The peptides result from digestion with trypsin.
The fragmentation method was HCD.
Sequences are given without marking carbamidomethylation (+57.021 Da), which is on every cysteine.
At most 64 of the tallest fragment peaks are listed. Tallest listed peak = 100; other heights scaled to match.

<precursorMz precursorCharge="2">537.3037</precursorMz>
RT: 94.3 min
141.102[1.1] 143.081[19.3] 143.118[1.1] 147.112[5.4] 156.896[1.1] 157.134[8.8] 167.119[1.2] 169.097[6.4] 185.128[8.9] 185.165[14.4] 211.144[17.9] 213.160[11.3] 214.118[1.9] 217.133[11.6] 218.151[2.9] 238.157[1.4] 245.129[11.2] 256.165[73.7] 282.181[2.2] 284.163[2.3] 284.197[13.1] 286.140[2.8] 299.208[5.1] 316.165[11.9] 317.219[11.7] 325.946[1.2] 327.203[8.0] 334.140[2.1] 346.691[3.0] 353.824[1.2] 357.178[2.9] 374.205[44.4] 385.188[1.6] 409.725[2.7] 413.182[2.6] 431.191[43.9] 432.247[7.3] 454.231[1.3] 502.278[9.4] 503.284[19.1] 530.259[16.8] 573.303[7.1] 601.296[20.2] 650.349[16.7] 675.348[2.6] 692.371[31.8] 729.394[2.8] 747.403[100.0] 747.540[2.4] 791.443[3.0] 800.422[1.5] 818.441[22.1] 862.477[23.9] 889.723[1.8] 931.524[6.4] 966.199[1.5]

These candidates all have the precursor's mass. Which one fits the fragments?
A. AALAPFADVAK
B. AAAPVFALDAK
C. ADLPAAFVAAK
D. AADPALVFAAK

Candidate A.

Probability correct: 0.99
Peak assignments: y7 747.403, b3 256.165, y7++ 374.205, internal PFAD 431.191, y8 818.441, internal PFADVA 601.296, b2 143.081, y5 503.284, internal PFADV 530.259, y6 650.349, internal APF 316.165, y3 317.219, internal PF-CO 217.133, internal PF 245.129, internal AL 185.128, internal AL-CO 157.134, b4 327.203, y4 432.247, internal AP 169.097, y9 931.524, y1 147.112, y3-H2O 299.208, y2 218.151, internal ADVA 357.178, internal ADV 286.140, y7-H2O 729.394, y8++ 409.725, internal LAP 282.181, internal FAD 334.140, b3-H2O 238.157, internal AP-CO 141.102